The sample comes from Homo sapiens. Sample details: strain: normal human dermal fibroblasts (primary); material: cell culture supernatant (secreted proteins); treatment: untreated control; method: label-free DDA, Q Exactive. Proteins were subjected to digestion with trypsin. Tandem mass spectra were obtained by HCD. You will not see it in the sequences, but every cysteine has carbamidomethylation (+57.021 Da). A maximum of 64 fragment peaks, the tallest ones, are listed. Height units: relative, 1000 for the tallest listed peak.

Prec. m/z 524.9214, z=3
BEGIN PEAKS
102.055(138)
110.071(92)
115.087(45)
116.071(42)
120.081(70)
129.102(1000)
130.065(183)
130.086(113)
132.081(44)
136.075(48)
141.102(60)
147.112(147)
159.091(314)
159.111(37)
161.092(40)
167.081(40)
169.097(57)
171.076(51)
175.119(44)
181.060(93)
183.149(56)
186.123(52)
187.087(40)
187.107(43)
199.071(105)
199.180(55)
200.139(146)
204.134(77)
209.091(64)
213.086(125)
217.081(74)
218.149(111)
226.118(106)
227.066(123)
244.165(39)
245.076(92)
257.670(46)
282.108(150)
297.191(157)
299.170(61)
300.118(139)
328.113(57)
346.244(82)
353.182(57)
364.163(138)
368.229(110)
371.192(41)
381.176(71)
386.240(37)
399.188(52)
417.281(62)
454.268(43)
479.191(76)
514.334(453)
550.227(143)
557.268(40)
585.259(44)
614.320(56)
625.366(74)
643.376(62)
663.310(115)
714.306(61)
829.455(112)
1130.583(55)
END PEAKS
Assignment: EDTPN(deam)SVWEPAKAK, 99%
Elemental formula: C69H105N17O25
Calculated mass: 1571.7468 Da
Precursor mass error: -2.8 ppm
Backbone bonds with an ion: 10 of 13
Protein's organism: Homo sapiens
Stretches of unproven order: E1-D2, N5-V7
Fragment ions: y1 +K at 147.112, y2 +A at 218.149, y3 +K at 346.244, y4 +A at 417.281, y5 +P at 514.334, y5(2+) at 257.670, y6 +E at 643.376, y7 +W at 829.455, y10 +N(deam)SV at 1130.583, y11(2+) +P at 614.320, b2 +ED at 245.076, y1-H2O at 129.102, y1-NH3 at 130.086, y2-H2O at 200.139, y6-H2O at 625.366, b2-H2O at 227.066, b3-H2O at 328.113, a1 at 102.055, a2 at 217.081, int PN(deam)S-H2O at 282.108, int PAK at 297.191, int PN(deam)S at 300.118, int PAKA at 368.229, int PN(deam)SV at 399.188, int PN(deam)SVWE at 714.306, imm(W) at 159.091